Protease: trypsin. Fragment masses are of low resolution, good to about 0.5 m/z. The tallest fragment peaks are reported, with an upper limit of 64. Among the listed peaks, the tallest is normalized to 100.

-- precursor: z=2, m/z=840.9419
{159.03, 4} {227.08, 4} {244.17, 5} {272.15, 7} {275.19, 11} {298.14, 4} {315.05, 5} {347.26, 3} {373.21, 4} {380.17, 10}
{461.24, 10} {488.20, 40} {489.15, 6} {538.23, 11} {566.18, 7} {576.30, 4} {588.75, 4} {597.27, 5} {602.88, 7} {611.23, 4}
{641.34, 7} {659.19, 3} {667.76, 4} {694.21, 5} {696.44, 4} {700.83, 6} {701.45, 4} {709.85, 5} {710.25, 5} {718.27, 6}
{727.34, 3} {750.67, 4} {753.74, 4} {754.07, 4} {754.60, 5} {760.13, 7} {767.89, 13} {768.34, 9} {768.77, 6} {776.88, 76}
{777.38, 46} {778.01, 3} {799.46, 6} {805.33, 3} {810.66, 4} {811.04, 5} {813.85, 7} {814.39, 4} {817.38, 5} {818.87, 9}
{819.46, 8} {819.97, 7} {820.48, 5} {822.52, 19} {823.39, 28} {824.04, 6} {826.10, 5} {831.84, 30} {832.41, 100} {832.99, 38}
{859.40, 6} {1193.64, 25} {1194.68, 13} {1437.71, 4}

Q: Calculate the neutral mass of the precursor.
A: The calculation (m/z − 1.00728) × 2 returns 1679.869 Da.

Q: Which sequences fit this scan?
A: SREDSQRPGAHLTVK
Certainty: secure, 99%

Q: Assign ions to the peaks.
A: 227.08 is b2-NH3; 244.17 is b2; 347.26 is y3; 373.21 is b3; 488.20 is b4; 489.15 is b4 iso1; 597.27 is y5; 767.89 is b14 2+; 822.52 is y8; 832.41 is p-H2O 2+; 859.40 is b7; 1193.64 is y11; 1194.68 is y11 iso1; 1437.71 is y13

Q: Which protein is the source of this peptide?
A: Heterogeneous nuclear ribonucleoprotein A1 (HNRNPA1, P09651), residues 91 to 105; the same sequence is also encoded elsewhere (other genes: 1).

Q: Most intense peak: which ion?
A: The peak at m/z 832.41 comes from p-H2O 2+, that is, the whole peptide after loss of water.

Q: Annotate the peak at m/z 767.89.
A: Peak m/z 767.89 -> b14 2+: the first 14 residues (SREDSQRPGAHLTV), charge 2+.

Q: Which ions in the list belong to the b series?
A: b2, b3, b4, b7 and b14.